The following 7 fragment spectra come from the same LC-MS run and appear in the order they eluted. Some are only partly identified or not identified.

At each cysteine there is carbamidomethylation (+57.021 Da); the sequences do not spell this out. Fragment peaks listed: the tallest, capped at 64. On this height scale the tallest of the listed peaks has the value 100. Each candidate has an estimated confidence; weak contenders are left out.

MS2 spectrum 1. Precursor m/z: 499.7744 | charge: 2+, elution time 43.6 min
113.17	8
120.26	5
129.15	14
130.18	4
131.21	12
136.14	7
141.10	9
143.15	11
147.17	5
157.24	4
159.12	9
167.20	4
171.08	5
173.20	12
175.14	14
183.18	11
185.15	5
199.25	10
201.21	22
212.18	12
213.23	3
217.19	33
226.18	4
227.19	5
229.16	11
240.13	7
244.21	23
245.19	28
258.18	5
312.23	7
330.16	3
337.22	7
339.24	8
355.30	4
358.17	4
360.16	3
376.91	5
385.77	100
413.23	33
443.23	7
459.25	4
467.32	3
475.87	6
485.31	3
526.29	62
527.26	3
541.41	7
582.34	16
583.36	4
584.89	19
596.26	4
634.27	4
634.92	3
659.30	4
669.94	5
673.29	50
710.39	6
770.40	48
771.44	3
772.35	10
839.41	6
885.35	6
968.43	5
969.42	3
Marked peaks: {"175.14": "y1", "201.21": "a2", "229.16": "b2", "312.23": "y2", "337.22": "y5(2+)", "385.77": "y6(2+)", "413.23": "y3", "443.23": "y7(2+)", "526.29": "y4", "527.26": "y4 iso1", "673.29": "y5", "770.40": "y6", "771.44": "y6 iso1"}
Peptide: LDPFITHR 99%
PTMs: none
Chemical formula: C46H71N13O12

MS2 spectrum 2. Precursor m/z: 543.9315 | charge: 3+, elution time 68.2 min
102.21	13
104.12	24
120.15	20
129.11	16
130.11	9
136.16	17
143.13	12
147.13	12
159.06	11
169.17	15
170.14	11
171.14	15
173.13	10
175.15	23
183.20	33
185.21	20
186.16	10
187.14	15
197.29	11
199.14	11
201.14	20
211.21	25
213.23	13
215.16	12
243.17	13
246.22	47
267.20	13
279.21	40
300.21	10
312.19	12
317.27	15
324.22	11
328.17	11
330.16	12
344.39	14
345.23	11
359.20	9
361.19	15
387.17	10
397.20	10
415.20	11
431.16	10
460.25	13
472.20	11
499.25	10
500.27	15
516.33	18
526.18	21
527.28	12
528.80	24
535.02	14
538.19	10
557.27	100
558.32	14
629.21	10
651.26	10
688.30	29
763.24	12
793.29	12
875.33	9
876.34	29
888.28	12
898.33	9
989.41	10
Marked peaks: {"104.12": "M immonium", "143.13": "a2", "171.14": "b2", "175.15": "y1", "246.22": "y2", "279.21": "y5(2+)", "361.19": "y3", "460.25": "y4", "500.27": "b5", "538.19": "parent-18(3+)", "557.27": "y5", "558.32": "y5 iso1", "688.30": "y6"}
Peptide: LGDDVLEAEMPVDAR 99%
PTMs: none
Chemical formula: C68H112N18O26S

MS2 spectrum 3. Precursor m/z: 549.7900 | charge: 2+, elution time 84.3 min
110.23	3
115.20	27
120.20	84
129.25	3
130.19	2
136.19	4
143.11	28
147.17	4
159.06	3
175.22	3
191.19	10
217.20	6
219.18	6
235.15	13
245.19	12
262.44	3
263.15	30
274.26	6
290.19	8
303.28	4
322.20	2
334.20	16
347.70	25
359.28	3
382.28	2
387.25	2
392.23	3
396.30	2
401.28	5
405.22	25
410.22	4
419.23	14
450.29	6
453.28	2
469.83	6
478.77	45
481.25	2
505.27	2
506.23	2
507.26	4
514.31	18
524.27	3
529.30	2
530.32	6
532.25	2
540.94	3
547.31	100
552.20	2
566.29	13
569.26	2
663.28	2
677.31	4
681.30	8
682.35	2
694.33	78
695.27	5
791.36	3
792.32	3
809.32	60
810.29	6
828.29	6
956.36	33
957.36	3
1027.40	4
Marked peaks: {"110.23": "H immonium", "115.20": "a2", "143.11": "b2", "175.22": "y1", "290.19": "b3", "347.70": "y6(2+)", "405.22": "b4 or y7(2+)", "450.29": "y4-18", "478.77": "y8(2+)", "514.31": "y9(2+)", "540.94": "parent-18(2+)", "677.31": "y6-17", "694.33": "y6", "695.27": "y6 iso1", "791.36": "y7-18", "792.32": "y7-17", "809.32": "y7", "810.29": "y7 iso1", "956.36": "y8", "957.36": "y8 iso1", "1027.40": "y9"}
Peptide: AAM[+15.9949]DLLVGHR 99%
PTMs: oxidation on M3
Chemical formula: C46H79N15O14S

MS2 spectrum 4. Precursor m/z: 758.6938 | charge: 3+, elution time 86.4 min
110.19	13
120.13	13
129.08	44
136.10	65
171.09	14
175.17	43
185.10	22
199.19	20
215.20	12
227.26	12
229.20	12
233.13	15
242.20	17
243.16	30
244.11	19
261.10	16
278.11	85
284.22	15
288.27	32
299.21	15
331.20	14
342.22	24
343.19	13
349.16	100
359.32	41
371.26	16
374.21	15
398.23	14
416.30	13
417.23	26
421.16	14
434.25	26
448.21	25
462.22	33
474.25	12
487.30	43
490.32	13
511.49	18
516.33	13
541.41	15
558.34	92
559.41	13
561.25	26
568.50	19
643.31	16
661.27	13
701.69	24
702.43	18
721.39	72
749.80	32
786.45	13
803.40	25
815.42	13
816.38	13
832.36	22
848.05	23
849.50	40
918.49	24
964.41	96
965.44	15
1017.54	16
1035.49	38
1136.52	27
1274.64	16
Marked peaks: {"136.10": "Y immonium", "175.17": "y1", "261.10": "b2-17", "278.11": "b2", "288.27": "y2", "331.20": "b3-18", "342.22": "y3-17", "349.16": "b3", "359.32": "y3", "434.25": "a4", "462.22": "b4", "487.30": "y4", "558.34": "y5", "559.41": "y5 iso1", "721.39": "y6", "786.45": "b7-17", "803.40": "b7", "849.50": "y7", "964.41": "y8", "965.44": "y8 iso1", "1017.54": "y9-18", "1035.49": "y9", "1136.52": "y10"}
Peptide: YNAIVNQM[+15.9949]GMTADQYAQALR 50%; or YNAIVNQMGM[+15.9949]TADQYAQALR 50%
Positional isomers that this scan does not fully resolve.

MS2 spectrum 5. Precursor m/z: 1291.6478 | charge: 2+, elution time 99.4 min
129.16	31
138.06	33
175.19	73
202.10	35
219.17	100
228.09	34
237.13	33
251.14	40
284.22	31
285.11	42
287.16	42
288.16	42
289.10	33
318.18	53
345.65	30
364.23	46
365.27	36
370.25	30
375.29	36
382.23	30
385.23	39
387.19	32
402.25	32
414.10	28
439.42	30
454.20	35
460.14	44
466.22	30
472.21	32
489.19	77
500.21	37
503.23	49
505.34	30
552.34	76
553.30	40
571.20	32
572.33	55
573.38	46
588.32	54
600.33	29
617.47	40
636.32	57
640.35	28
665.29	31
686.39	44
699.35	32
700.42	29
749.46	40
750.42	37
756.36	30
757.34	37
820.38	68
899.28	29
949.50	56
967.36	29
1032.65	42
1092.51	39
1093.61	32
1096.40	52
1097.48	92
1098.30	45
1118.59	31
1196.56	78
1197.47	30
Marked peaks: {"175.19": "y1", "219.17": "b2", "318.18": "b3", "402.25": "y3", "489.19": "y4", "503.23": "b5", "636.32": "y5", "699.35": "b7-18", "749.46": "y6", "820.38": "y7", "949.50": "y8", "1096.40": "y9"}
Peptide: AM[+15.9949]VQGITQNNAQITFEALM[+15.9949]SNLR 90%
PTMs: oxidation on M2 and oxidation on M19
Chemical formula: C108H180N32O37S2

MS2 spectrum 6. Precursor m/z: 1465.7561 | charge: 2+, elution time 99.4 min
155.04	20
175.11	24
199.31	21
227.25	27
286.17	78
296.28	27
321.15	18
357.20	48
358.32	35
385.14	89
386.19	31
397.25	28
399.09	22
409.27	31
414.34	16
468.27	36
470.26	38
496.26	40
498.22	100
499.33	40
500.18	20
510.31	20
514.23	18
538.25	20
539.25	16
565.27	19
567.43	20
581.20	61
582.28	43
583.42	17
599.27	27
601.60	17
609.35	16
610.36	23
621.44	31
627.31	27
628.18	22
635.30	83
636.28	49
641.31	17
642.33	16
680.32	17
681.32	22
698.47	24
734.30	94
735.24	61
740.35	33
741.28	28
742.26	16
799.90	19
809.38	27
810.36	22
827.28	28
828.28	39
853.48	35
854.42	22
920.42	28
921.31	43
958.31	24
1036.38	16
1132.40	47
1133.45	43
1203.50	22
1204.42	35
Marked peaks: {"175.11": "y1", "321.15": "y2-17", "409.27": "y3", "468.27": "a5", "496.26": "b5", "538.25": "y4", "635.30": "y5", "734.30": "y6", "740.35": "y13(2+)", "920.42": "y8", "1132.40": "y10", "1203.50": "y11"}
Peptide: VLEPGM[+15.9949]VLTVEPGLYIAPDADVPEAYR 90%
PTMs: oxidation on M6
Chemical formula: C133H208N30O42S

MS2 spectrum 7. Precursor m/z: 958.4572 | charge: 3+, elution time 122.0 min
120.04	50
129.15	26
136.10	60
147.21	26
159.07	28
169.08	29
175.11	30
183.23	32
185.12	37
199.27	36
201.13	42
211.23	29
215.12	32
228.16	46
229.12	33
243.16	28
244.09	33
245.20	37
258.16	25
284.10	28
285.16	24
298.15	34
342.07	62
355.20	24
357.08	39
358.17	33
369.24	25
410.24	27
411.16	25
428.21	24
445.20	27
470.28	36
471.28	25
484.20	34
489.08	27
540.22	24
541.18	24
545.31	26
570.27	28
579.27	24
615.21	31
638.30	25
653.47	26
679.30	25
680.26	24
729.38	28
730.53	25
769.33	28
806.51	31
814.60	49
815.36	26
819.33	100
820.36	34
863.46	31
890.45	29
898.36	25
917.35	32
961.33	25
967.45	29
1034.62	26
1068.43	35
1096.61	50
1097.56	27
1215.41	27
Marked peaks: {"120.04": "F immonium", "136.10": "Y immonium", "175.11": "y1", "484.20": "b5", "898.36": "b9", "967.45": "b10-18", "1215.41": "b12"}
Peptide: AHGFAVSLDSDDVETRM[+15.9949]MTNYTLKR 40%; or RAHGFAVSLDSDDVETRM[+15.9949]MTNYTLK 10%; or RAHGFAVSLDSDDVETRMM[+15.9949]TNYTLK 10%

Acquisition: Enzyme used for proteolysis: trypsin. Acquisition instrument: Orbitrap Fusion Lumos. Expect fragment mass errors of up to 0.5 m/z.